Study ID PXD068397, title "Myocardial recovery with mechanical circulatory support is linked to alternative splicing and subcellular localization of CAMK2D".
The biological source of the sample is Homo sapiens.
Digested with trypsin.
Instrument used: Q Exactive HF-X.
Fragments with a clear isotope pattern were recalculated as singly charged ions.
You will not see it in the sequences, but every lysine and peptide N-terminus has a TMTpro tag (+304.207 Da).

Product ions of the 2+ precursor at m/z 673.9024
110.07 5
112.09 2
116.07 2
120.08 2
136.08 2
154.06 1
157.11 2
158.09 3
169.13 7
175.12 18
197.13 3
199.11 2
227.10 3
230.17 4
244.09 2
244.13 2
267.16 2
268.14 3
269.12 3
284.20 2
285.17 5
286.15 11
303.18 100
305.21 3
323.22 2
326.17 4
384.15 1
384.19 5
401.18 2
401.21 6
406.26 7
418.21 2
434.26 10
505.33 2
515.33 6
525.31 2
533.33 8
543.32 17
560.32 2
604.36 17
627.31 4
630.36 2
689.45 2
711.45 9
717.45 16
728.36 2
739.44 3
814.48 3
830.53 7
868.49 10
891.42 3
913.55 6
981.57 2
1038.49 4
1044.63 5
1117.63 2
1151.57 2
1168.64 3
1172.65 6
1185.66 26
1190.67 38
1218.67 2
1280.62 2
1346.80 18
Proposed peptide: EVAIIVDQR
Certainty: 99%
Modified residues: only the fixed ones; Formula: C53[13C]7H104N14[15N]2O18; Backbone bonds with an ion: 8 of 8
Peak assignments: y2 = 303.18, y1 = 175.12, precursor = 1346.80, b3 = 604.36, b4 = 717.45, y2-17 = 286.15, b1 = 434.26, b2 = 533.33, b5 = 830.53, a1 = 406.26, y8 = 913.55, y2-18 = 285.17, b7 = 1044.63, y1-17 = 158.09, y7 = 814.48, whole tag = 305.21, y3-17 = 401.18, immonium R-17 = 112.09, int. DQ = 244.09, y1-18 = 157.11, a4 = 689.45, y3 = 418.21, y5 = 630.36, a2 = 505.33, int. VAI = 284.20